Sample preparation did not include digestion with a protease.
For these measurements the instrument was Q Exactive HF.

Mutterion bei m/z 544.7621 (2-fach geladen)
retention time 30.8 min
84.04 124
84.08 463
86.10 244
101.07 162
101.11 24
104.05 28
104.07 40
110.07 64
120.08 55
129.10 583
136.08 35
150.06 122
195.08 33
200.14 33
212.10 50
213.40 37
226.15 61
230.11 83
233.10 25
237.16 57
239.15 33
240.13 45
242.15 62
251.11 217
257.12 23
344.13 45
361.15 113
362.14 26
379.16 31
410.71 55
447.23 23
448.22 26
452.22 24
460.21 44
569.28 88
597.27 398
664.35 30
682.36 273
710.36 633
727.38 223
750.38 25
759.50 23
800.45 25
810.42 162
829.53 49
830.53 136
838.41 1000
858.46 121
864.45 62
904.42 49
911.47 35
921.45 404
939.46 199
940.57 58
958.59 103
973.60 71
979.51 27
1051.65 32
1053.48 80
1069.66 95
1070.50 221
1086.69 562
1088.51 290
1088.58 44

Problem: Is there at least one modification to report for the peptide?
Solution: The answer is no.

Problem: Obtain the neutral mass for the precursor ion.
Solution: 1087.510 Da, obtained as 2 × (m/z − 1.00728).

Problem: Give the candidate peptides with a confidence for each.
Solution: STRDHLQTM (almost certain)

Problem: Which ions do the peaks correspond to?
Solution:
ion	m/z
y1 +M	150.06
y2 +T	251.11
y3 +Q	379.16
b4	460.21
b5 +H	597.27
b6 +L	710.36
b7 +Q	838.41
b8 +T	939.46
y2-H2O	233.10
y3-H2O	361.15
y3-NH3	362.14
b7-H2O(2+)	410.71
b8-H2O	921.45
a5	569.28
a6	682.36
a7	810.42
a8	911.47
precursor	1088.51
internal QT-H2O	212.10
internal QT	230.11
internal LQ	242.15
imm Q-NH3	84.04
imm L/I	86.10
imm Q	101.07
imm M	104.05
imm H	110.07

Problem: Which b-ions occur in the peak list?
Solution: b4, b5, b6, b7 and b8.

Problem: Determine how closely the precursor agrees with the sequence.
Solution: We calculate m/z 544.7613, so the error is +1.5 ppm.

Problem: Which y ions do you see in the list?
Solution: y1, y2 and y3.